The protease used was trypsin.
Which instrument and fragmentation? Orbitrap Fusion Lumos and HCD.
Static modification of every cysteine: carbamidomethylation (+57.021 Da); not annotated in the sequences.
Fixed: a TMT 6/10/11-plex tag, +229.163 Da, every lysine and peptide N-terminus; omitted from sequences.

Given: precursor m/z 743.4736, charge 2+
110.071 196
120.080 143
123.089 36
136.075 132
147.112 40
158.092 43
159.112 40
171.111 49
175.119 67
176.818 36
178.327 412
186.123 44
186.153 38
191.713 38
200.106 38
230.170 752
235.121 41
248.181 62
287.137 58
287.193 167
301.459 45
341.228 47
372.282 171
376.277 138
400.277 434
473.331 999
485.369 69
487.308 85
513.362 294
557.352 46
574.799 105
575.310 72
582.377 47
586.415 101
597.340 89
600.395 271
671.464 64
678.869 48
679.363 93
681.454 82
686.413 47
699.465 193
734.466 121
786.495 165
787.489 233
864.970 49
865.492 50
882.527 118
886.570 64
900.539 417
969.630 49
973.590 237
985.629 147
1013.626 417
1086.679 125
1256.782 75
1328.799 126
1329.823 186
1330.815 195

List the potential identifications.
GLISVSNLPK
Chance of being right: 99%
Other contenders: n/a

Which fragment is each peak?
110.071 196 none
120.080 143 none
123.089 36 none
136.075 132 none
147.112 40 none
158.092 43 none
159.112 40 none
171.111 49 none
175.119 67 none
176.818 36 none
178.327 412 none
186.123 44 none
186.153 38 none
191.713 38 none
200.106 38 none
230.170 752 cleaved tag
235.121 41 none
248.181 62 none
287.137 58 none
287.193 167 b1
301.459 45 none
341.228 47 none
372.282 171 a2
376.277 138 y1
400.277 434 b2
473.331 999 y2
485.369 69 a3
487.308 85 none
513.362 294 b3
557.352 46 none
574.799 105 none
575.310 72 none
582.377 47 none
586.415 101 y3
597.340 89 none
600.395 271 b4
671.464 64 a5
678.869 48 none
679.363 93 none
681.454 82 b5-H2O
686.413 47 none
699.465 193 b5
734.466 121 precursor-H2O^2+
786.495 165 b6
787.489 233 y5
864.970 49 none
865.492 50 none
882.527 118 b7-H2O
886.570 64 none
900.539 417 b7
969.630 49 none
973.590 237 y7
985.629 147 a8
1013.626 417 b8
1086.679 125 y8
1256.782 75 none
1328.799 126 none
1329.823 186 none
1330.815 195 none

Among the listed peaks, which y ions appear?
y1, y2, y3, y5, y7 and y8.

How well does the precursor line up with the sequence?
Theory gives m/z 743.4739; the error is then -0.4 ppm.

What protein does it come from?
Acidic leucine-rich nuclear phosphoprotein 32 family member B (ANP32B, Q92688), residues 53 to 62.

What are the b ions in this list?
b1, b2, b3, b4, b5, b6, b7 and b8.